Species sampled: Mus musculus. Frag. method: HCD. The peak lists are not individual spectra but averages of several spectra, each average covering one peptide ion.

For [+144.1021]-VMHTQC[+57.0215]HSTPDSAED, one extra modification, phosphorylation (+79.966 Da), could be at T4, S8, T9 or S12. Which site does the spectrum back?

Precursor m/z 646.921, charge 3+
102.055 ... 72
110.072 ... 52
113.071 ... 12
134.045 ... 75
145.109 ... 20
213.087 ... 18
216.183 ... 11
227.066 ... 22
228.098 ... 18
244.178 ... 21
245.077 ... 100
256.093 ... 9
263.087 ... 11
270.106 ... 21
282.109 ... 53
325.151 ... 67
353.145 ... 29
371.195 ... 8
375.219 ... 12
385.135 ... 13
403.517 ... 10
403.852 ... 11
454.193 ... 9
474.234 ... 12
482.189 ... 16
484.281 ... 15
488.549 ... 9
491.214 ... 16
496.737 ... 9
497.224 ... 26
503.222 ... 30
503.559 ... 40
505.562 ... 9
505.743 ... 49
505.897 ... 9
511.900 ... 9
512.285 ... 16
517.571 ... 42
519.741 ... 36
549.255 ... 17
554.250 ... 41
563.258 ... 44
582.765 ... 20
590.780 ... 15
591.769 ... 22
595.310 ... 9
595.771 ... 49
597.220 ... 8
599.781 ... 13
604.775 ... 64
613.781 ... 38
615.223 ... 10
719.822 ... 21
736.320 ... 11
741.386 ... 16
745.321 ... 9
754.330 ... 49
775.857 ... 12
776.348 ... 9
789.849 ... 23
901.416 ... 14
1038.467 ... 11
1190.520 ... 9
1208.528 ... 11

Looking at b9^2 at 613.781 and b11^2 at 719.822, the match is with S12, not with T9. A fit to b8^2 at 563.258, b9^2 at 613.781 and b11^2 at 719.822 is obtained with S12 and not with S8. Fits S12, not T4: b7^2 at 519.741, b8^2 at 563.258 and b9^2 at 613.781. The answer is S12, corresponding to [+144.1021]-VMHTQC[+57.0215]HSTPDS[+79.9663]AED.

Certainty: 85%
Other possibilities: [+144.1021]-VMHTQC[+57.0215]HST[+79.9663]PDSAED: 10%; [+144.1021]-VMHTQC[+57.0215]HS[+79.9663]TPDSAED: 5%
Peak assignments under the best match:
- 134.045: y1
- 263.087: y2
- 244.178: b1
- 375.219: b2
- 512.285: b3
- 741.386: b5
- 371.195: b5^2
- 901.416: b6
- 1038.467: b7
- 519.741: b7^2
- 563.258: b8^2
- 613.781: b9^2
- 719.822: b11^2
- 245.077: y2-H2O
- 615.223: y6-H3PO4
- 595.310: b4-H2O
- 554.250: b8-H2O^2
- 1208.528: b9-H2O
- 604.775: b9-H2O^2
- 754.330: b12-H3PO4^2
- 789.849: b13-H3PO4^2
- 216.183: a1
- 484.281: a3
- 213.087: PD internal
- 385.135: C[+57.0215]HS internal
- 102.055: immonium E
- 110.072: immonium H
- 145.109: whole tag